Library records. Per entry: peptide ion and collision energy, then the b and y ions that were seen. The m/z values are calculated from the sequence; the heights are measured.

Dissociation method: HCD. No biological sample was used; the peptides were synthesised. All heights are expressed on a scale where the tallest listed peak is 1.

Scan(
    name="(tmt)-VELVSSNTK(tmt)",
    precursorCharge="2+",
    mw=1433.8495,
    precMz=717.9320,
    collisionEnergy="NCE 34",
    masses=np.array([458.281,571.365,329.239,376.276,765.430,670.434,678.398,864.499,477.323,1106.625,757.466,977.583,591.366,844.498,958.541,553.816,1059.588]),
    heights=np.array([1.000,0.630,0.570,0.470,0.400,0.380,0.240,0.200,0.180,0.160,0.140,0.140,0.130,0.080,0.080,0.070,0.050]),
    annotation=["b2","b3","b1","y1","y5","b4","y4","y6","y2","y8","b5","y7","y3","b6","b7","y8^2","b8"]
)

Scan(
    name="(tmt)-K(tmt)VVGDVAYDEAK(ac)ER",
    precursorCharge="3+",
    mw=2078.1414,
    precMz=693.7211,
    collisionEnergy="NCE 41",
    masses=np.array([479.310,175.119,674.347,294.218,564.363,343.752,528.845,545.304,703.408,957.613,1122.543,789.374,393.286,587.428,952.437,1023.474,421.797,304.162,1294.591,474.267,686.497,767.930,785.565,1056.682,1393.659,1492.728,645.895,1127.719,1237.570]),
    heights=np.array([1.000,0.280,0.240,0.190,0.150,0.130,0.130,0.130,0.100,0.100,0.090,0.080,0.070,0.070,0.070,0.070,0.060,0.050,0.040,0.030,0.030,0.020,0.020,0.020,0.020,0.020,0.010,0.010,0.010]),
    annotation=["b5^2","y1","y5","b1^2","b7^2","b2^2","b6^2","y4","b9^2","b5","y9","y6","b3^2","b1","y7","y8","b4^2","y2","y11","y3","b2","b10^2","b3","b6","y12","y13","b8^2","b7","y10"]
)

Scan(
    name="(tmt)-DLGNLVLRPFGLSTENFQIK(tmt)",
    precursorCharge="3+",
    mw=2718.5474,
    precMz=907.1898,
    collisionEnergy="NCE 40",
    masses=np.array([376.276,345.197,742.430,629.346,841.498,489.360,458.281,978.541,954.582,878.530,617.418,921.520,515.303,1116.105,1188.186,1052.075,1131.644,764.487,806.475,1103.133,555.845,1512.826]),
    heights=np.array([1.000,0.510,0.460,0.410,0.350,0.340,0.200,0.200,0.190,0.180,0.160,0.160,0.140,0.130,0.120,0.110,0.090,0.080,0.070,0.070,0.060,0.060]),
    annotation=["y1","b1","b5","b4","b6","y2","b2","b16^2","b7","y5","y3","b15^2","b3","b18^2","y19^2","b17^2","y18^2","y4","b13^2","y17^2","b8^2","y11"]
)

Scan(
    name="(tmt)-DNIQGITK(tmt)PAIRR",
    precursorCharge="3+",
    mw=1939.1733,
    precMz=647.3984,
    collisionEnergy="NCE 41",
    masses=np.array([175.119,459.240,345.197,757.404,572.324,883.538,664.901,612.394,700.383,748.945,798.499,805.488,870.488,331.220,684.935,971.536,306.701,485.330,713.427,444.304,535.853,620.906,1070.700]),
    heights=np.array([1.000,0.300,0.270,0.170,0.150,0.150,0.130,0.110,0.110,0.080,0.080,0.080,0.080,0.030,0.030,0.030,0.020,0.020,0.020,0.010,0.010,0.010,0.010]),
    annotation=["y1","b2","b1","b5","b3","b12^2","b8^2","y5","b4","b10^2","y12^2","b11^2","b6","y2","y10^2","b7","y5^2","y6^2","b9^2","y3","y7^2","y9^2","y7"]
)

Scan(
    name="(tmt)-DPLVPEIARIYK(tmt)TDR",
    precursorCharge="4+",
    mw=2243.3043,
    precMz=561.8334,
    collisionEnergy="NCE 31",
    masses=np.array([690.738,555.334,175.119,634.045,455.612,795.962,530.977,345.197,654.402,442.250,880.498,512.803,564.000,845.496,610.864,652.396,682.914,747.435,902.038,950.565,290.146,394.238,667.406]),
    heights=np.array([1.000,0.720,0.680,0.650,0.570,0.560,0.540,0.430,0.350,0.170,0.100,0.060,0.060,0.060,0.030,0.030,0.030,0.030,0.020,0.020,0.010,0.010,0.010]),
    annotation=["b14^3","b3","y1","y14^3","y9^3","y11^2","y11^3","b1","b4","b2","b6","y6^2","y12^3","y12^2","b9^2","b13^3","y9^2","y10^2","y13^2","y14^2","y2","y7^3","b10^2"]
)

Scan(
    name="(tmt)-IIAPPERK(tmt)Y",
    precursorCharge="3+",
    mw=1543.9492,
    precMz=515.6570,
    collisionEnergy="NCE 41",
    masses=np.array([527.375,456.338,343.254,1018.588,695.440,509.798,601.858,539.339,1089.625,545.316,348.224,921.536,1202.709,503.816]),
    heights=np.array([1.000,0.580,0.440,0.320,0.290,0.240,0.180,0.170,0.130,0.120,0.100,0.100,0.080,0.040]),
    annotation=["b3","b2","b1","y6","y3","y6^2","y8^2","y2","y7","y7^2","y3^2","y5","y8","b7^2"]
)

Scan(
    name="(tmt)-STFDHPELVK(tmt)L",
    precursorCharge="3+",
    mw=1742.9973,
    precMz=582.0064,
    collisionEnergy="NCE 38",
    masses=np.array([680.345,489.360,701.512,588.428,817.404,522.253,409.206,927.608,830.555,464.307,565.318,578.795,418.250,317.202,628.330,457.732,532.837,590.350]),
    heights=np.array([1.000,0.380,0.320,0.310,0.290,0.240,0.220,0.190,0.170,0.120,0.070,0.070,0.050,0.030,0.030,0.020,0.020,0.020]),
    annotation=["b4","y2","y4","y3","b5","b7^2","b5^2","y6","y5","y6^2","b3","b8^2","b2","b1","b9^2","b6^2","y7^2","y8^2"]
)

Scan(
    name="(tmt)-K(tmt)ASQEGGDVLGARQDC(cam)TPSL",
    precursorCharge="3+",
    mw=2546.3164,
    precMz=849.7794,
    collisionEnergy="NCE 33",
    masses=np.array([616.338,316.187,665.872,1116.576,501.803,722.414,1104.510,986.037,219.134,437.282,530.314,750.925,1217.594,558.824,1066.052,1231.668,373.252,417.234,587.428,786.443,864.494,1316.663,329.736,294.218,873.556,928.523,1002.598,658.465,976.452,1047.489,1545.733]),
    heights=np.array([1.000,0.530,0.400,0.290,0.250,0.210,0.160,0.120,0.100,0.090,0.080,0.080,0.080,0.070,0.070,0.060,0.050,0.050,0.050,0.050,0.050,0.050,0.040,0.030,0.030,0.030,0.030,0.020,0.020,0.020,0.020]),
    annotation=["b8^2","y3","b9^2","b17^2","b5^2","b10^2","y10","b15^2","y2","b4^2","b6^2","b11^2","y11","b7^2","b16^2","b8","b3^2","y4","b1","b12^2","b13^2","y12","b2^2","b1^2","b4","b14^2","b5","b2","y8","y9","y15"]
)

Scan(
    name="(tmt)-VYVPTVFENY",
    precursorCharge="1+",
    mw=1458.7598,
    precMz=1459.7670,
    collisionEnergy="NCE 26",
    masses=np.array([591.370,888.539,869.404,492.302,1164.650,1035.608,1278.693,789.471,329.239,968.472,1131.536,671.304,688.423,296.124]),
    heights=np.array([1.000,0.420,0.380,0.260,0.250,0.200,0.170,0.160,0.100,0.060,0.060,0.030,0.020,0.010]),
    annotation=["b3","b6","y7","b2","b8","b7","b9","b5","b1","y8","y9","y5","b4","y2"]
)